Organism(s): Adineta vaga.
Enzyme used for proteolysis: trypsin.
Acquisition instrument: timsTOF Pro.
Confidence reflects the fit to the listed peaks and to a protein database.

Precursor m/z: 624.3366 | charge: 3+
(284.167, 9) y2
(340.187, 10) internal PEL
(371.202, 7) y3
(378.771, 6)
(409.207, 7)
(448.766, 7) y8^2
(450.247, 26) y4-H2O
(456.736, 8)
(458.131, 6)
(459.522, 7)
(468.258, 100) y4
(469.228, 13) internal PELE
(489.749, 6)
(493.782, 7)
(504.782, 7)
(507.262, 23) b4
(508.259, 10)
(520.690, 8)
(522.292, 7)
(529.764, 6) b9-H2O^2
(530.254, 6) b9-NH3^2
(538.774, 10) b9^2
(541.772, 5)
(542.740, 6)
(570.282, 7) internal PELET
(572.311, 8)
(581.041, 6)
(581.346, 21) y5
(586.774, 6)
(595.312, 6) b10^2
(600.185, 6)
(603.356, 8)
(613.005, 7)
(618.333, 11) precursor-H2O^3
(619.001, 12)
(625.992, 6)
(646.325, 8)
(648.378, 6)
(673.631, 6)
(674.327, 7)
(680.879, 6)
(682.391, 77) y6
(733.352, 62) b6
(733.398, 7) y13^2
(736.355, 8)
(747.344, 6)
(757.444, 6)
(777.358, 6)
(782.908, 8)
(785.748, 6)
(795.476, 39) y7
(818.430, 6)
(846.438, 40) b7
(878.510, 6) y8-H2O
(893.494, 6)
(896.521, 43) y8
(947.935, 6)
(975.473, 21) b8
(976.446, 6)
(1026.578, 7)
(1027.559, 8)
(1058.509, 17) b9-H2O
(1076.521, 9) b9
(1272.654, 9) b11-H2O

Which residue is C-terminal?
Lysine (K).

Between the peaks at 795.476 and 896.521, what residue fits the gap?
They sit 101.045 apart, and that matches threonine (T) (residue mass 101.048).

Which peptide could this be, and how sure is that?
{"KYNTPELETLTIPSHK": "almost certain"}

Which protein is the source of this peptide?
polyribonucleotide nucleotidyltransferase (XAT740_LOCUS7195, A0A813YIW5, Adineta ricciae), residues 568 to 583; it is shared, with other genes numbering 2.